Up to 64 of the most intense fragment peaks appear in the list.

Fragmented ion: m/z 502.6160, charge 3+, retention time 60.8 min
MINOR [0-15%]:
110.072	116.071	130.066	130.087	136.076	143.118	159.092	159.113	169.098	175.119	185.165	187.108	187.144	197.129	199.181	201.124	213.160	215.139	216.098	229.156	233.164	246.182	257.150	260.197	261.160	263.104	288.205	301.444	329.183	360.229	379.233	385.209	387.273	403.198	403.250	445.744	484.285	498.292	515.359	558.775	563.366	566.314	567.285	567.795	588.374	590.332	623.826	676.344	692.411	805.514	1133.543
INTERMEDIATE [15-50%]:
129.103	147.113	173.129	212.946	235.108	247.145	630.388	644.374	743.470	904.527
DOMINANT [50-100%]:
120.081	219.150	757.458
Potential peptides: {"DKRFEELTNLIK": "confident"}
Mods: none
Theoretical neutral mass: 1504.8249 Da
Precursor mass error: +0.8 ppm
Intensity explained: 22%
Cleavages seen: 6 of 11
Source protein: Eukaryotic translation initiation factor 3 subunit C (eif3c, Q6PFQ2)
Protein positions: 54-65
Precursor neutral mass: 1504.826 Da
Residues whose order the peaks leave open: D1-E5, T8-N9
Fragment ions:
- 120.081: imm(F)
- 129.103: y(1)-H2O+
- 130.087: y(1)-NH3+
- 147.113: y(1)+
- 187.144: y(3)++
- 260.197: y(2)+
- 403.198: b(6)++
- 558.775: b(9)-NH3++
- 567.285: b(9)++
- 588.374: y(5)+
- 623.826: b(10)++
- 676.344: b(5)+

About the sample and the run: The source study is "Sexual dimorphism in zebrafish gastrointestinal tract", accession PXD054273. Sample origin: Danio rerio. Recorded for this sample: material: gastrointestinal tract. The peptides result from digestion with trypsin. Peptides were fragmented with HCD and the spectra were recorded on Q Exactive HF.